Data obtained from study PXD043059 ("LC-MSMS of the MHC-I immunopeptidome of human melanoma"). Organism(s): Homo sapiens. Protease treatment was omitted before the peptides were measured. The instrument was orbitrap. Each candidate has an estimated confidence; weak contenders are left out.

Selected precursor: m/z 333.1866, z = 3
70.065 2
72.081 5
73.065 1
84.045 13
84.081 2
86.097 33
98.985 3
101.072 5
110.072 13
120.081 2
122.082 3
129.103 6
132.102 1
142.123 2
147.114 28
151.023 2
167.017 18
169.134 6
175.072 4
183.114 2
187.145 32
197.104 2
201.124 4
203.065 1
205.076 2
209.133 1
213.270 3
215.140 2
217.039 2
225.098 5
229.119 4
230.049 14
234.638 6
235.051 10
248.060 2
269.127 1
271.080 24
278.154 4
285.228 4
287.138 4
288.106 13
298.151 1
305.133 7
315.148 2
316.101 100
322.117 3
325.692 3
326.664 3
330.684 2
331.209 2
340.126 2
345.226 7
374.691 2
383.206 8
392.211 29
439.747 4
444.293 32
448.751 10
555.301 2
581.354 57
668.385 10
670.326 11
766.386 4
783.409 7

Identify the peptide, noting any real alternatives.
1. TLDSHVRGI, probability 99%

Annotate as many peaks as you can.
581.354 [y5], 86.097 [L/I immonium], 187.145 [a2], 444.293 [y4], 392.211 [y7++], 110.072 [H immonium], 668.385 [y6], 448.751 [y8++], 383.206 [y7-H2O++], 783.409 [y7], 345.226 [y3], 72.081 [V immonium], 225.098 [internal SH], 175.072 [internal DS-CO], 439.747 [y8-H2O++], 766.386 [y7-NH3], 229.119 [internal LD], 201.124 [internal LD-CO], 325.692 [y6-H2O++], 322.117 [internal DSH-H2O], 340.126 [internal DSH], 215.140 [b2], 197.104 [internal SH-CO], 132.102 [y1], 203.065 [internal DS]

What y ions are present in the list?
y1, y3, y4, y5, y6, y7 and y8.

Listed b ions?
b2.

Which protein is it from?
E3 ubiquitin-protein ligase UBR4 (UBR4, Q5T4S7), residues 3232 to 3240.